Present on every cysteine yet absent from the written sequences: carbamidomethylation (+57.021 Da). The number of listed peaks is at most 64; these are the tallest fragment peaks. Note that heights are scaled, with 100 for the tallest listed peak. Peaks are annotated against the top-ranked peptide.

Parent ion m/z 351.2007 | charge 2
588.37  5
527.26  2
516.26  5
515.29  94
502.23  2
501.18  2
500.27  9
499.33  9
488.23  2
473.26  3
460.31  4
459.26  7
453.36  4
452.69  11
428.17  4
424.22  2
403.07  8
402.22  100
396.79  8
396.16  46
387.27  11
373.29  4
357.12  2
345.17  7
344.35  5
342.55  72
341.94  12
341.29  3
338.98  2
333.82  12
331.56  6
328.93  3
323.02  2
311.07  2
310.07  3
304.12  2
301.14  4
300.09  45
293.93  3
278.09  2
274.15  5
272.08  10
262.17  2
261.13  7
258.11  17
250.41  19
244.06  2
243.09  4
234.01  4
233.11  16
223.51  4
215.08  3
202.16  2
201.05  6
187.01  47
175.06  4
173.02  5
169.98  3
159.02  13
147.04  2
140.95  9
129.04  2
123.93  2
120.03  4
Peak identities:
m/z 159.02: a2
m/z 175.06: y1
m/z 187.01: b2
m/z 258.11: y5^2
m/z 272.08: a3
m/z 274.15: y2
m/z 300.09: b3
m/z 342.55: precursor-18^2
m/z 345.17: y3
m/z 357.12: b4
m/z 402.22: y4
m/z 403.07: y4 isotope
m/z 428.17: b5
m/z 515.29: y5
m/z 516.26: y5 isotope
m/z 527.26: b6
Plausible peptides:
* GEIGAVR	secure, 99%
Error: +0.1 ppm
Bond coverage: 5 of 6
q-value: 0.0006
Protein match: Prolyl 4-hydroxylase alpha subunit Fe(2+) 2OG dioxygenase domain-containing protein (HNR31_002374, A0A7V9Z7P5)
Residues: 28-34
Organism: Thermaerobacillus caldiproteolyticus
Neutral mass: 700.387 Da
Residues the ladder does not order: G1-E2

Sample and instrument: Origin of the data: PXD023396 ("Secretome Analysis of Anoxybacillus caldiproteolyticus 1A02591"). The sample material stems from Thermaerobacillus caldiproteolyticus. For digestion, trypsin was used. Instrument used: LTQ Orbitrap Elite. Fragmentation used: CID. Fragment masses are of low resolution, good to about 0.5 m/z.